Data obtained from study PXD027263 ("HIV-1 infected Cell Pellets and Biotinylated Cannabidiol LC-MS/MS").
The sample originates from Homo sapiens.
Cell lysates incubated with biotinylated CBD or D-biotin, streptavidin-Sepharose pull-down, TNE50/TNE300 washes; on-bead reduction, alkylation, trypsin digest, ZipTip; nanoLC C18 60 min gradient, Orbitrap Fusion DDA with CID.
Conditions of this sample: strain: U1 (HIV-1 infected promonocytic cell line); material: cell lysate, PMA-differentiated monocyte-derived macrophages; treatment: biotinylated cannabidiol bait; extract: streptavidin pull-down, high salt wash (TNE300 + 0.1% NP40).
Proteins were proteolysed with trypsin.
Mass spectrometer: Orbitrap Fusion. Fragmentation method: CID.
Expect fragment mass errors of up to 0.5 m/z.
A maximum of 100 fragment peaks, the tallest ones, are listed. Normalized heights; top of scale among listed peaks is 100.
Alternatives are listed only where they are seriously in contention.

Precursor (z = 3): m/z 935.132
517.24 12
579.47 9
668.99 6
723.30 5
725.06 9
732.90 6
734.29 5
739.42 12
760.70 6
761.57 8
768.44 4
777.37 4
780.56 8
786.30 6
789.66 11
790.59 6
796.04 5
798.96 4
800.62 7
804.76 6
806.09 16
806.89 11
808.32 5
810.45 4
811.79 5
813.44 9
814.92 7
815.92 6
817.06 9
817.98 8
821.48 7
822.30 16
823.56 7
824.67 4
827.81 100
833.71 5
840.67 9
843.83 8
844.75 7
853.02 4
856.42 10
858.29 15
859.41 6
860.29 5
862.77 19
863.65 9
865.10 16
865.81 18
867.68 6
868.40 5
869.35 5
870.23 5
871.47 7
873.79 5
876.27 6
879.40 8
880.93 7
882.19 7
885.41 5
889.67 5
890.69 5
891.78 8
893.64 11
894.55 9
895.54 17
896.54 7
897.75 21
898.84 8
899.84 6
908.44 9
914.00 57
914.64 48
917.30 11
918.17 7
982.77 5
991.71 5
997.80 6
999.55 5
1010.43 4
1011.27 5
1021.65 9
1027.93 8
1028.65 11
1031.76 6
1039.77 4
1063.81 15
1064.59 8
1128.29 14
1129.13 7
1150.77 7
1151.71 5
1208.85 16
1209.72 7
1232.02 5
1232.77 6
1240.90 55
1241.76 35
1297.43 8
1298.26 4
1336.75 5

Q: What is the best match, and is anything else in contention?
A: LPLPQEAGGM[+15.9949]SELQWEQAQDYLKR (prob. 0.99)

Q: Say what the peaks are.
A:
579.47: y4
822.30: y6
893.64: y7
1021.65: y8
789.66: y12^2
1027.93: y17^2
1063.81: y18^2
1128.29: y19^2
1240.90: y21^2
1297.43: y22^2
1010.43: b10
827.81: b15^2 or y21^3
897.75: y14^2 or y23^3